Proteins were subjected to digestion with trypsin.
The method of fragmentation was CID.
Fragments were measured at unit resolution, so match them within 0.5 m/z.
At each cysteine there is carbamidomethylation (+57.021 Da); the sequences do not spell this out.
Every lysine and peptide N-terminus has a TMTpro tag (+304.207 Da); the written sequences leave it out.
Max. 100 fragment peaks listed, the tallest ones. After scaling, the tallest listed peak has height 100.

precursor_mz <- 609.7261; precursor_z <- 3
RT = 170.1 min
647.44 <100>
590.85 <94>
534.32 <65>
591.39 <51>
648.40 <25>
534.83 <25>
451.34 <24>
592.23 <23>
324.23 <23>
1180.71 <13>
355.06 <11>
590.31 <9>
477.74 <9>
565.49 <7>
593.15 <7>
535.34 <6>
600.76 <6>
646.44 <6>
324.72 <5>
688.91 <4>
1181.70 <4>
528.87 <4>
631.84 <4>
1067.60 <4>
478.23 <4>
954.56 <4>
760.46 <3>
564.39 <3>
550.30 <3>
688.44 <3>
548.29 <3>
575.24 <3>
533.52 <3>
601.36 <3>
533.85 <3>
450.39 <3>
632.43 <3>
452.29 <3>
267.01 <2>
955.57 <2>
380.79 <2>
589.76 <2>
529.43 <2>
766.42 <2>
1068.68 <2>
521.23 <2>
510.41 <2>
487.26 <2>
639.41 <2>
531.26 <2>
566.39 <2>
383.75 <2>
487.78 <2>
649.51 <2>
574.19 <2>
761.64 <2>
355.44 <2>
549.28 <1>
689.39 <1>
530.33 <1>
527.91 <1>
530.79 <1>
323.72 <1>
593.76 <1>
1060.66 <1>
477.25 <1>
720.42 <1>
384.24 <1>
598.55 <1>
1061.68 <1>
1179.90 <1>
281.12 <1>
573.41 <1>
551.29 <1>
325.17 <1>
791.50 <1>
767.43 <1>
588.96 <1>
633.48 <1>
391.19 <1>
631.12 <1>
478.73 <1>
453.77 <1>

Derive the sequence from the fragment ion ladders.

In neutral form, the 3+ precursor at m/z 609.7261 has a mass of 1826.156 Da.

y ions in order from the C-terminus, measured from water plus a proton (19.018):
y1 451.34: +432.32 = K(+304.21)
y2 550.30: +98.96 = V
y3 647.44: +97.14 = P
y4 760.46: +113.02 = L/I
Delta mass, final y ion to intact peptide (MH+): 1066.70 = residues left unassigned

b-ion ladder, read starting at the N-terminus, from a single proton (1.007):
b1 452.29: +451.28 = a mass that would fit F, or M(+15.99), after taking off the terminal +304.21
b(n) 954.56: +502.27 = residues left unassigned
b(n) 1067.60: +113.04 = L/I
b(n) 1180.71: +113.11 = L/I
Final b -> MH+ less water: 628.44 = residues left unassigned

The steps fix [451.28 Da][502.27 Da]LLPVK, where a mass stands for residues that they leave open. Each L may be isoleucine.

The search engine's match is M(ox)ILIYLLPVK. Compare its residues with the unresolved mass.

451.28 Da is (tmtpro)-M(ox), whose residues add up to 451.243.
502.27 Da is ILIY, whose residues add up to 502.316.
Total: 1826.160 Da calculated, 1826.156 Da from the precursor.

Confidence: very high
Assigned peaks:
y3+	647.44
b7++	590.85
b6++	534.32
y3+ iso1	648.40
y1+	451.34
y3++	324.23
b7+	1180.71
b5++	477.74
b7+ iso1	1181.70
y8++	631.84
b6+	1067.60
b5+	954.56
y4+	760.46
y2+	550.30
y9++	688.44
b1+	452.29
b5+ iso1	955.57
y4++	380.79
b6+ iso1	1068.68
y4+ iso1	761.64
y2+ iso1	551.29